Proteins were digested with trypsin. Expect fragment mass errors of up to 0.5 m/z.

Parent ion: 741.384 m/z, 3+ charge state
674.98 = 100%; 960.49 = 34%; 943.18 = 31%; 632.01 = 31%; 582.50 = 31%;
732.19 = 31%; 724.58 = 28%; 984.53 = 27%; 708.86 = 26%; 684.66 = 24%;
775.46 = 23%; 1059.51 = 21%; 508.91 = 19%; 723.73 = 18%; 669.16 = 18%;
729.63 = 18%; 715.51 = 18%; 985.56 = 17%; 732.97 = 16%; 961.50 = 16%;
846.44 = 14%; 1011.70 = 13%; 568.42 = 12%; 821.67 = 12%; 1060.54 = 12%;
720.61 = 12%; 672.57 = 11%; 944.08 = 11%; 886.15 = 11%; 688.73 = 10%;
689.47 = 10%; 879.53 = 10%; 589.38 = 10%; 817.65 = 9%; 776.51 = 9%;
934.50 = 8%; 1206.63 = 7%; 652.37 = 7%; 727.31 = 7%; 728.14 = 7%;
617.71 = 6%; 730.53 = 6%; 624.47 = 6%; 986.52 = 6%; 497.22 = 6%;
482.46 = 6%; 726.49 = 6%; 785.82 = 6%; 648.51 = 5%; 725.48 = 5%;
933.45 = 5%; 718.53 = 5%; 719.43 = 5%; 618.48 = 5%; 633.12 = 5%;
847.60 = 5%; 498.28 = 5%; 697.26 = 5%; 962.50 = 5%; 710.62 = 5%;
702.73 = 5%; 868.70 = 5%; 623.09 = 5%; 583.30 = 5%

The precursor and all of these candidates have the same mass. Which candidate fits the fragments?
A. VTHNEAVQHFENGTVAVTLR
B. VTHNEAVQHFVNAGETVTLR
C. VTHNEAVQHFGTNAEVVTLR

Best fit: B

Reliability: 0.99
Interpreted peaks: 674.98 -> y18+++ | 960.49 -> y9+ | 943.18 -> y17++ | 632.01 -> b11++ | 582.50 -> b10++ | 724.58 -> b13++ | 775.46 -> y7+ | 1059.51 -> y10+ | 508.91 -> b9++ | 715.51 -> b13-H2O++ | 961.50 -> y9+ 13C | 846.44 -> y8+ | 1011.70 -> y18++ | 821.67 -> y15++ | 1060.54 -> y10+ 13C | 672.57 -> y12++ | 886.15 -> y16++ | 688.73 -> b12++ | 879.53 -> b8+ | 589.38 -> y5+ | 817.65 -> b15++ | 776.51 -> y7+ 13C | 1206.63 -> y11+ | 652.37 -> b6+ | 785.82 -> y14++ | 718.53 -> y6+ | 847.60 -> y8+ 13C